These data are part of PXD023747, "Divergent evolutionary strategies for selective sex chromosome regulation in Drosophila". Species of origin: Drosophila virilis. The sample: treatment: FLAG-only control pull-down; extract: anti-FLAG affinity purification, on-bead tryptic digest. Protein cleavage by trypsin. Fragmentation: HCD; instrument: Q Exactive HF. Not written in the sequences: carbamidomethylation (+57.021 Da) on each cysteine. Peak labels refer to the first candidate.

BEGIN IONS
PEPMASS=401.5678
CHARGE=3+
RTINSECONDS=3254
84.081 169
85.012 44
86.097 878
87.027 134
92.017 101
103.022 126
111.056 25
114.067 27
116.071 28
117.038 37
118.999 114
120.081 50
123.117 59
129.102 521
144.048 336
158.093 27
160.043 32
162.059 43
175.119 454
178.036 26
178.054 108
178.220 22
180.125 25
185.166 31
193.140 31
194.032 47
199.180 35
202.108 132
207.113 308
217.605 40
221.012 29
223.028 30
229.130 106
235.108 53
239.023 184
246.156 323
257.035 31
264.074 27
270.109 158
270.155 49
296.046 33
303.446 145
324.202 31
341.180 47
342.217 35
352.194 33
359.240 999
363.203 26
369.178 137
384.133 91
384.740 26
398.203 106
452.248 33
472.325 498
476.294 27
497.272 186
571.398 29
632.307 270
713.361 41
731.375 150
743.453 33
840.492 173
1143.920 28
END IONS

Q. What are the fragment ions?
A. y(1) 175.119, y(2) 246.156, y(3) 359.240, y(3)++ 180.125, y(4) 472.325, y(5) 571.398, y(7) 743.453, y(8) 840.492, b(2) 235.108, b(3) 363.203, b(6) 632.307, b(7) 731.375, y(1)-NH3 158.093, y(2)-NH3 229.130, y(3)-NH3 342.217, y(9)-NH3++ 476.294, b(7)-H2O 713.361, a(2) 207.113, internal PGD 270.109, internal PGDV 369.178, internal KPGD 398.203, K-NH3 immonium 84.081, L/I immonium 86.097, F immonium 120.081

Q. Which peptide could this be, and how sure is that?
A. SFKPGDVILAR
Certainty: very high, 99%
Close rivals: none